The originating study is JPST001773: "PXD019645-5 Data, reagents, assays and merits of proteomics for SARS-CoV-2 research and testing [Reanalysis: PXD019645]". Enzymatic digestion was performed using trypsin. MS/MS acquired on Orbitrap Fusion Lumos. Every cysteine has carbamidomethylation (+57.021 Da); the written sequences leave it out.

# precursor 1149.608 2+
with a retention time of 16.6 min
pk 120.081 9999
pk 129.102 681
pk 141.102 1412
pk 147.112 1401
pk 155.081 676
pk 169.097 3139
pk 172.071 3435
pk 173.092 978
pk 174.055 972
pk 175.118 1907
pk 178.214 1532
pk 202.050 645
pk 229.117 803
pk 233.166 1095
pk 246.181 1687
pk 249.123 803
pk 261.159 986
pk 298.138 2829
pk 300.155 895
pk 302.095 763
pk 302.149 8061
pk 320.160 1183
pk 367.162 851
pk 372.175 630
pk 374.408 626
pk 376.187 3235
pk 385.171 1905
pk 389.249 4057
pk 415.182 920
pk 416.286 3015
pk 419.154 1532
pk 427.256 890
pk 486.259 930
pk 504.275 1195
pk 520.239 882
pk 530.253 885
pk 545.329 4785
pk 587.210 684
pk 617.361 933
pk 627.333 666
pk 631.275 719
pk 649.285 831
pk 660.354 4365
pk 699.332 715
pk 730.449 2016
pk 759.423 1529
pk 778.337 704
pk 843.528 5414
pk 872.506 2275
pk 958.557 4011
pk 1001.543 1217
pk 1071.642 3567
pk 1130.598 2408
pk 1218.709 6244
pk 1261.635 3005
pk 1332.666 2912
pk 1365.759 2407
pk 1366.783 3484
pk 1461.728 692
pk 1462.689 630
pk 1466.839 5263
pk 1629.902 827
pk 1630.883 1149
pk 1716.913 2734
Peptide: GNIPAESYTFFIDILLDTIR, 99%
Formula: C107H164N24O32; Theoretical neutral mass: 2297.1943 Da; Cleavages seen: 14 of 19; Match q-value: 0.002
Interpreted peaks:
| m/z | ion |
|---|---|
| 175.118 | y1 +R |
| 389.249 | y3 +TI |
| 504.275 | y4 +D |
| 617.361 | y5 +L |
| 730.449 | y6 +L |
| 843.528 | y7 +I |
| 958.557 | y8 +D |
| 1071.642 | y9 +I |
| 1218.709 | y10 +F |
| 1365.759 | y11 +F |
| 1466.839 | y12 +T |
| 1629.902 | y13 +Y |
| 1716.913 | y14 +S |
| 172.071 | b2 +GN |
| 486.259 | y4-H2O |
| 141.102 | internal PA-CO |
| 169.097 | internal PA |
| 229.117 | internal ID |
| 233.166 | internal FI-CO |
| 249.123 | internal TF |
| 261.159 | internal FI |
| 298.138 | internal PAE |
| 376.187 | internal FID |
| 385.171 | internal PAES |
| 649.285 | internal PAESYT |
| 120.081 | Imm-F |